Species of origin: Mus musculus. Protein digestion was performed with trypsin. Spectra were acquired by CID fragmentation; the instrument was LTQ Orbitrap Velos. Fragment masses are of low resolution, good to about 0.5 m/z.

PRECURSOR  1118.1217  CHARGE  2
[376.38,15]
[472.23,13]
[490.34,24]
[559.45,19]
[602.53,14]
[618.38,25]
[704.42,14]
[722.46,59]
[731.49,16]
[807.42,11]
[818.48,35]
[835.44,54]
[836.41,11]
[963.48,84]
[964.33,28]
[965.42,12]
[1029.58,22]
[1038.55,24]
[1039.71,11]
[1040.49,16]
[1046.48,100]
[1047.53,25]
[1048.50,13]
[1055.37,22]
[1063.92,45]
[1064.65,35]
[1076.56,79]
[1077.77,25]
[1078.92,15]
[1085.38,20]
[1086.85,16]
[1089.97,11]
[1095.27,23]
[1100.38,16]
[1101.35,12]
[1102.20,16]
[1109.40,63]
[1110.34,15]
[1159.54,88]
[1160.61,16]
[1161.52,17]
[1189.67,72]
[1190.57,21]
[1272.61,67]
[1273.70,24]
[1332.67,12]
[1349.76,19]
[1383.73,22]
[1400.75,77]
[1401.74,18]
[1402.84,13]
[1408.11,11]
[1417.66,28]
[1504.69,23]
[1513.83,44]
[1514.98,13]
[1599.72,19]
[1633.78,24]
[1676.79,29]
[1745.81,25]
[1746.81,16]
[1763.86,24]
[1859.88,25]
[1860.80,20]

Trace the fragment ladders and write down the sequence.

The uncharged mass of the precursor at m/z 1118.1217 (2+) is 2234.229 Da.

y ions read from the C-terminal end; the starting point is water plus a proton (19.018):
y1 376.38: +357.36 = K(+229.16)
y2 490.34: +113.96 = N
y3 618.38: +128.04 = Q
y4 731.49: +113.11 = L/I
y5 818.48: +86.99 = S
y6 1046.48: +228.00 = C(+125.05)
y7 1159.54: +113.06 = L/I
y8 1272.61: +113.07 = L/I
y9 1400.75: +128.14 = Q
y10 1513.83: +113.08 = L/I
y11 1676.79: +162.96 = Y
y12 1763.86: +87.07 = S
Final y -> MH+: 471.38 = a gap that may be E + L/I, or N + Q, after taking off the terminal +229.16 (this step gives no order)

Here is the b series, read from the N-terminus and starting from a proton (1.007):
b2 472.23: +471.22 = a gap that may be E + L/I, or N + Q, after taking off the terminal +229.16 (this step gives no order)
b4 722.46: +250.23 = a gap that may be H + L/I, or S + Y (this step gives no order)
b5 835.44: +112.98 = L/I
b6 963.48: +128.04 = Q
b7 1076.56: +113.08 = L/I
b8 1189.67: +113.11 = L/I
b9 1417.66: +227.99 = C(+125.05)
b10 1504.69: +87.03 = S
b12 1745.81: +241.12 = a gap that may be L/I + Q (this step gives no order)
b13 1859.88: +114.07 = N
Remainder from the last b ion to MH+ minus water: 357.35 = K(+229.16)

That gives [471.22]SYLQLLC[Nethylmaleimide]SLQNK[TMT6plex]; these steps do not settle the rest. I and L are not distinguished.

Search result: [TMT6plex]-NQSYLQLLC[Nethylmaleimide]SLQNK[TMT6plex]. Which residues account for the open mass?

[TMT6plex]-NQ weighs 471.264, for the gap of 471.22.
Calculated mass 2234.213 Da; observed 2234.229 Da.

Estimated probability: 99%
Peak labels: 376.38 y1 | 472.23 b2 | 490.34 y2 | 618.38 y3 | 704.42 b4-H2O | 722.46 b4 | 731.49 y4 | 807.42 a5 | 818.48 y5 | 835.44 b5 | 836.41 b5 M+1 | 963.48 b6 | 964.33 b6 M+1 | 1029.58 y6-NH3 | 1046.48 y6 | 1047.53 y6 M+1 | 1076.56 b7 | 1109.40 parent-H2O^2 | 1159.54 y7 | 1160.61 y7 M+1 | 1189.67 b8 | 1190.57 b8 M+1 | 1272.61 y8 | 1273.70 y8 M+1 | 1383.73 y9-NH3 | 1400.75 y9 | 1401.74 y9 M+1 | 1417.66 b9 | 1504.69 b10 | 1513.83 y10 | 1514.98 y10 M+1 | 1599.72 b11-H2O | 1676.79 y11 | 1745.81 b12 | 1746.81 b12 M+1 | 1763.86 y12 | 1859.88 b13 | 1860.80 b13 M+1